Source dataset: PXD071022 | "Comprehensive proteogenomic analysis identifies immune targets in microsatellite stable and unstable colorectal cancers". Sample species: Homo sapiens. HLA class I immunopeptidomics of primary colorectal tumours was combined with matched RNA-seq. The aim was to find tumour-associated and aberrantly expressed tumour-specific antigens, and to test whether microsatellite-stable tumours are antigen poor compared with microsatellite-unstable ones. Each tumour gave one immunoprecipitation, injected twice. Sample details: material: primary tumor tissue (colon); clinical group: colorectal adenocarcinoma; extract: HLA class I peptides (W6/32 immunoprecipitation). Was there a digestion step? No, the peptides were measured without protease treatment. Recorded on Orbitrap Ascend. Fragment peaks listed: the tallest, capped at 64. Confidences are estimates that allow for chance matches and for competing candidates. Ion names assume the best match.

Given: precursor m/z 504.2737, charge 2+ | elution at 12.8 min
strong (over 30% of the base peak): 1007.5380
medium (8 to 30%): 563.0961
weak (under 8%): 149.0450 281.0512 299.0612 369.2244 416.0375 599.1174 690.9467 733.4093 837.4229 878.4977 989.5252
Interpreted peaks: 369.22 y3 | 733.41 y6-NH3 | 878.50 y8 | 1007.54 prec
Possible sequences:
1. EGAPRQPPR (confidence 0.90)
Formula: C42H70N16O13
Calculated monoisotopic mass: 1006.5308 Da
From protein: Protein NYNRIN (NYNRIN, Q9P2P1)
Observed mass: 1006.533 Da
Order not fixed by the main ion series: G2-Q6, P7-R9